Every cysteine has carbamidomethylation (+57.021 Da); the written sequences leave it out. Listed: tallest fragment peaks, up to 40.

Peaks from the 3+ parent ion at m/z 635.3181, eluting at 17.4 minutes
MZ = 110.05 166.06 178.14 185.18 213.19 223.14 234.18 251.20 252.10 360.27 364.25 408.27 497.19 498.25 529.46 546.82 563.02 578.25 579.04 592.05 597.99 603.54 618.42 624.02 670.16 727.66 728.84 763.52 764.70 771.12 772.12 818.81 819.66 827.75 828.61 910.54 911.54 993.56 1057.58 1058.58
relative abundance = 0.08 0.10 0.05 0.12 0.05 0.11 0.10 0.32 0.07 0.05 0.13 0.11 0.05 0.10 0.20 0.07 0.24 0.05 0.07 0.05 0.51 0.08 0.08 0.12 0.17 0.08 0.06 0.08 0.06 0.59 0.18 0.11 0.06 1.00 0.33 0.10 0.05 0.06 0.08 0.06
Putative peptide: LHLSDVDEAHRGQSPSR
Posterior probability: 0.90
Other contenders: nothing close
Elemental formula: C78H126N28O28; Calculated mass: 1902.9296 Da; Precursor mass error: +1.5 ppm; Share of listed intensity explained: 58%; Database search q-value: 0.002; Protein match: Microtubule associated protein SPM1 (SPM1, S8F1Y1); Location: 103-119; Taxon: Toxoplasma gondii; Observed mass: 1902.932 Da; Order not shown by the fragments: V6-D7, A9-R17
Annotation: 827.75 is y15^2, 771.12 is y14^2, 597.99 is y16^3, 251.20 is b2, 563.02 is y10^2, 670.16 is y12^2, 364.25 is b3, 223.14 is a2, 818.81 is y15-H2O^2 or y15-NH3^2, 498.25 is y9^2, 110.05 is immonium H, 727.66 is y13^2

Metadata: The analysed material came from Toxoplasma gondii. Digestion: trypsin. Source instrument: Orbitrap Eclipse. Low-resolution MS/MS; allow 0.5 m/z on fragment masses.